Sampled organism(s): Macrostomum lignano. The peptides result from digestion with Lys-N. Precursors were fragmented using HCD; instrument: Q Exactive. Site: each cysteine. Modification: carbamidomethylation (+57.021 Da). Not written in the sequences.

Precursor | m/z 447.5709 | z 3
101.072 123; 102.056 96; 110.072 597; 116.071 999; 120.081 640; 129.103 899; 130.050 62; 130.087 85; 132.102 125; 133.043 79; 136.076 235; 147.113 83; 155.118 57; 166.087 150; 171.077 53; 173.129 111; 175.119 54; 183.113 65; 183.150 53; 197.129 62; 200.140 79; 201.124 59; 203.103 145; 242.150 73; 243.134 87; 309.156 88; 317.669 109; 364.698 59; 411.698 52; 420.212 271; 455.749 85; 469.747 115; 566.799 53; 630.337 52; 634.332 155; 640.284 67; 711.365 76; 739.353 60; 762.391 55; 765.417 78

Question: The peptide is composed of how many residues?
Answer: It has 12 residues.

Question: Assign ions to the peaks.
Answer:
y1 +P	116.071
y2 +S	203.103
b2 +KA	200.140
b6	711.365
b7++ +Q	420.212
b8++ +V	469.747
b2-NH3	183.113
b7-NH3++	411.698
internal-VT-CO	173.129
internal-VT	201.124
internal-PNYHQ	640.284
internal-PNYHQV	739.353
immonium Q	101.072
immonium H	110.072
immonium Y	136.076

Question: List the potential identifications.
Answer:
#1 KAPNYHQVVTSP (0.99)

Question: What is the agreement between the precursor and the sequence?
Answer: Taking 447.5701 as the calculated m/z, the error equals +1.8 ppm.

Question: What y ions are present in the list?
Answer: y1 and y2.

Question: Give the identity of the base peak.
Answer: The peak at m/z 116.071 is assigned to y1, which represents the last residue (P), charge 1+.